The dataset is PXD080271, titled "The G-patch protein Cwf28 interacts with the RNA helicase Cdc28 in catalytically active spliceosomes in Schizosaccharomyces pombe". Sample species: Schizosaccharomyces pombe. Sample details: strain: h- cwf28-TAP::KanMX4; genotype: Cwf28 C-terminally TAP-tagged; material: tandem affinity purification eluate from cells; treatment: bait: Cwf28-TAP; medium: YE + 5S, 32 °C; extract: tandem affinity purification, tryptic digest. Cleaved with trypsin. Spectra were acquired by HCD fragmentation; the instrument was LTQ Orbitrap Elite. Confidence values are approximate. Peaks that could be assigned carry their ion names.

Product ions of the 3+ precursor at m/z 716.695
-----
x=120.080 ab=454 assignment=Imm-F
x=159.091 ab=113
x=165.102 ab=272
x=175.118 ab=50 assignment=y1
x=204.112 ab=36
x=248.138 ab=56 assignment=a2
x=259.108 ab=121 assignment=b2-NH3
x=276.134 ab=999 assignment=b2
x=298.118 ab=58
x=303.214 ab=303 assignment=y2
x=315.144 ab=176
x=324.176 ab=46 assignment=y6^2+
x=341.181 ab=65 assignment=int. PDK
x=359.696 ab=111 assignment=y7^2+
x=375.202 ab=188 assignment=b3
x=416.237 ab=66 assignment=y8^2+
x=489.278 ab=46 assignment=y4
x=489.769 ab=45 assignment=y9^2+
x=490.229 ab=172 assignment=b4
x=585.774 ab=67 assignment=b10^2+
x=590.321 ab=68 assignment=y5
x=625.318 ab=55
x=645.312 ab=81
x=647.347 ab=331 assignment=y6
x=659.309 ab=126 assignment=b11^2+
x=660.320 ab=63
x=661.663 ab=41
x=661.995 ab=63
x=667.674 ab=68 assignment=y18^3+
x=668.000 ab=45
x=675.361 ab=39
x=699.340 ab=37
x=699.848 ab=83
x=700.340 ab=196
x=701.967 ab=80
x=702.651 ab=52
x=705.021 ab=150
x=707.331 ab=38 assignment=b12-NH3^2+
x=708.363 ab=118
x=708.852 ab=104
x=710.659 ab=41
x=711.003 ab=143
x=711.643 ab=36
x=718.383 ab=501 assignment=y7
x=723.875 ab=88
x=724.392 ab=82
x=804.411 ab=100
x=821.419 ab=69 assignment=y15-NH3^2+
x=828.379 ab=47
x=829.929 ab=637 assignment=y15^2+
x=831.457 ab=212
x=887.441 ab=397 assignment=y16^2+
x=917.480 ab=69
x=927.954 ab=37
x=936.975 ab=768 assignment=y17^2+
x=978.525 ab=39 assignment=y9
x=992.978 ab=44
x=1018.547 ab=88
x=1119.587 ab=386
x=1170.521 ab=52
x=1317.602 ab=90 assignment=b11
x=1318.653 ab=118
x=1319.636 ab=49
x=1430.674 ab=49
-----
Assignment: FQVDPDKPNEFLAGTADKR
Est. probability: 99%
Other candidates: none
Modifications: none | Chemical formula: C95H146N26O31 | Theoretical neutral mass: 2147.0647 Da | Share of listed intensity explained: 63% | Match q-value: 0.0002 | Stretches of unproven order: P5-E10, A16-D17